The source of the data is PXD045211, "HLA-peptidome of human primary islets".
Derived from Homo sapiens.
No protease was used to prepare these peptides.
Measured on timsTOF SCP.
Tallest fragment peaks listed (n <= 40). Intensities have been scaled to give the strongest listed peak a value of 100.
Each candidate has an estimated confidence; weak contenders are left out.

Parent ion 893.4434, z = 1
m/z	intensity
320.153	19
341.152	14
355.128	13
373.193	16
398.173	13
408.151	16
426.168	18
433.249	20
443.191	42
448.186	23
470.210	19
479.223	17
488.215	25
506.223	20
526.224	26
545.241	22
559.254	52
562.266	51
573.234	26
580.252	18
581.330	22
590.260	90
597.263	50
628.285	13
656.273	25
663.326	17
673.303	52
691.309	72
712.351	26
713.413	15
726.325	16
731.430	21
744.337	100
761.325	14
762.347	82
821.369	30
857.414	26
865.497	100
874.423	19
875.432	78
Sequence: GQDAAFTAI
ID confidence: 99%
Error: +7.9 ppm
Intensity explained: 48%
Bond coverage: 4 of 8
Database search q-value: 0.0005
Protein match: Carboxypeptidase A1 (CPA1, P15085)
Measured neutral mass: 892.436 Da
Assigned peaks:
320.153	19	none
341.152	14	none
355.128	13	b4-NH3
373.193	16	none
398.173	13	none
408.151	16	none
426.168	18	b5-NH3
433.249	20	y4-H2O
443.191	42	b5
448.186	23	none
470.210	19	none
479.223	17	none
488.215	25	none
506.223	20	none
526.224	26	none
545.241	22	none
559.254	52	none
562.266	51	a6
573.234	26	b6-NH3
580.252	18	none
581.330	22	none
590.260	90	b6
597.263	50	none
628.285	13	none
656.273	25	none
663.326	17	none
673.303	52	b7-H2O
691.309	72	b7
712.351	26	none
713.413	15	none
726.325	16	none
731.430	21	none
744.337	100	b8-H2O
761.325	14	none
762.347	82	b8
821.369	30	none
857.414	26	none
865.497	100	none
874.423	19	none
875.432	78	precursor-H2O